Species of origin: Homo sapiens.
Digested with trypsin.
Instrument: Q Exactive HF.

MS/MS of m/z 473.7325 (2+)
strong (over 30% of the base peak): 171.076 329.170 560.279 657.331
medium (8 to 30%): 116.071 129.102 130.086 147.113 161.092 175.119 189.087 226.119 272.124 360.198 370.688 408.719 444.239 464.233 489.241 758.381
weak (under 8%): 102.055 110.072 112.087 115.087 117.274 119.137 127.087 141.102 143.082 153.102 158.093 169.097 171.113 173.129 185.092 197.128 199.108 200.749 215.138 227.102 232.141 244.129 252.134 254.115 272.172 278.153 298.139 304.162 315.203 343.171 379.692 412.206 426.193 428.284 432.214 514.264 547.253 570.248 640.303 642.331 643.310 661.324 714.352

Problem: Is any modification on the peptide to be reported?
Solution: No, nothing to report.

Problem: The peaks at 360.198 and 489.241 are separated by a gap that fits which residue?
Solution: Gap of 129.043 observed, consistent with residue mass 129.043 for glutamate (E).

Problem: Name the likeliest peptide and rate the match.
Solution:
#1 STTPAEQRG (prob. 0.99)

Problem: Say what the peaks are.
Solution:
102.055 E immonium
112.087 R-NH3 immonium
141.102 internal PA-CO
161.092 a2
169.097 internal PA
171.076 b2-H2O
171.113 internal TP-CO
189.087 b2
199.108 internal TP
232.141 y2
272.124 b3-H2O
298.139 internal PAE
329.170 y6²⁺
343.171 y3-NH3
360.198 y3
370.688 y7-H2O²⁺
379.692 y7²⁺
489.241 y4
560.279 y5
640.303 y6-NH3
657.331 y6
758.381 y7

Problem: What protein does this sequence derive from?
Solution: Isoform B of Membrane cofactor protein (CD46, P15529-2), residues 391 to 399; number of other genes with the same peptide: 1.

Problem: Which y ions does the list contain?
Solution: y2, y3, y4, y5, y6 and y7.

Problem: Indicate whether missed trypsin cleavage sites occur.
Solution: The missed-cleavage count is 1, with no cut after R8.

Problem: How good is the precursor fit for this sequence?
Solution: The m/z calculates to 473.7331, so the error is -1.2 ppm.